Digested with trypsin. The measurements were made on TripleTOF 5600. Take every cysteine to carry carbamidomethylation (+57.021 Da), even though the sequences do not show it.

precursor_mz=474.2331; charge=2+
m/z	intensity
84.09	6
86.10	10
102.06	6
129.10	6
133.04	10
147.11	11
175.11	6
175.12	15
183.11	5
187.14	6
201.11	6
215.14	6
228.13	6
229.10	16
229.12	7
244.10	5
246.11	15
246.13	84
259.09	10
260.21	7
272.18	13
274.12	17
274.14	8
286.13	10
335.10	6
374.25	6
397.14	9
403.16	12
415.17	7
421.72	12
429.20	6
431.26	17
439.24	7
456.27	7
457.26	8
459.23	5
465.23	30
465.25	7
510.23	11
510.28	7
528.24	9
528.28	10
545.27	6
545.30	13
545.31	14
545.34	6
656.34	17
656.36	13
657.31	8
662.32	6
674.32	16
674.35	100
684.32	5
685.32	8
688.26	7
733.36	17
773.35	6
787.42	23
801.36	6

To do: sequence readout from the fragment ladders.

The 2+ precursor ion, m/z 474.2331, has neutral mass 946.452 Da.

y series read C-terminus first; origin at water plus a proton (19.018):
y1 147.11: +128.09 = K
y3 374.25: +227.14 = a gap (could be A + R, or L/I + N, or Q + V, in either order)
y4 431.26: +57.01 = G
y5 545.30: +114.04 = N
y6 674.35: +129.05 = E
y7 787.42: +113.07 = L/I
What is left from the last y ion to MH+: 160.04 = C(+57.02)

b series read N-terminus first; origin at a proton (1.007):
b2 274.12: +273.11 = a gap (could be C(+57.02) + L/I, or S + W, in either order)
b3 403.16: +129.04 = E
b 688.26: +285.10 = a gap of unknown composition
The gap from the last b ion to the whole peptide (MH+, less water) is 241.19, which corresponds to a gap (could be K + L/I, in either order)

The complement of y 374.25 lies 114.04 from b 688.26: N
The complement of y 147.11 lies 113.10 from b 688.26: L/I

Matched peptide: CLENGNLK. Calculated mass: 946.454 Da. The mass differences alone cannot distinguish L from I.

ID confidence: 99%
Peak assignments:
y1-H2O: 129.10
a1: 133.04
y1: 147.11
int. NL: 228.13
a2: 246.13
b2: 274.12
y3: 374.25
b3: 403.16
y4: 431.26
prec-H2O++: 465.23
y5-NH3: 528.28
y5: 545.30
y6-H2O: 656.34
y6-NH3: 657.31
y6: 674.35
b6: 688.26
a7: 773.35
y7: 787.42
b7: 801.36